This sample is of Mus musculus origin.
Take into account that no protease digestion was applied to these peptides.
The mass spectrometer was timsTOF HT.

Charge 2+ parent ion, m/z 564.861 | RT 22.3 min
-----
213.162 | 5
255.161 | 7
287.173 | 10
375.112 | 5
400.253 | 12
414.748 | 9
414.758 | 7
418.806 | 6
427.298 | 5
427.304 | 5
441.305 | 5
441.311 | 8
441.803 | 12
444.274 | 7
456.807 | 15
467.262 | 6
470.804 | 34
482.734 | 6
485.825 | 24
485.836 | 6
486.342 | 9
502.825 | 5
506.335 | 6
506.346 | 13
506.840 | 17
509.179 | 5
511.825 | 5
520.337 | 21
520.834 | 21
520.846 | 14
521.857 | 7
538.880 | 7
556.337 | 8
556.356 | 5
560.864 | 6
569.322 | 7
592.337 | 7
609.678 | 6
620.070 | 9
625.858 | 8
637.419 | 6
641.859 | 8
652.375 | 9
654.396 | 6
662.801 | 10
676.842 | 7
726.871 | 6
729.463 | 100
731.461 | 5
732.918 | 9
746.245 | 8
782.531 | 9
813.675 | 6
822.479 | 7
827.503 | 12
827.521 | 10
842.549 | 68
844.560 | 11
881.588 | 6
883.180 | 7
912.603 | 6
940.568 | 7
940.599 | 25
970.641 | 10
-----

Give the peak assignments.
729.46 [y7] | 842.55 [y8] | 970.64 [y9] | 485.83 [y9++] | 287.17 [b3] | 400.25 [b4] | 827.50 [b8] | 940.60 [b9] | 470.80 [b9++] | 520.34 [b10++] | 511.83 [b10-NH3++] | 912.60 [a9] | 213.16 [int LV] | 520.83 [b10++ 13C]

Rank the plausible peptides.
- SAKITRLGLVA | 0.99

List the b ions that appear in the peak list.
b3, b4, b8, b9 and b10.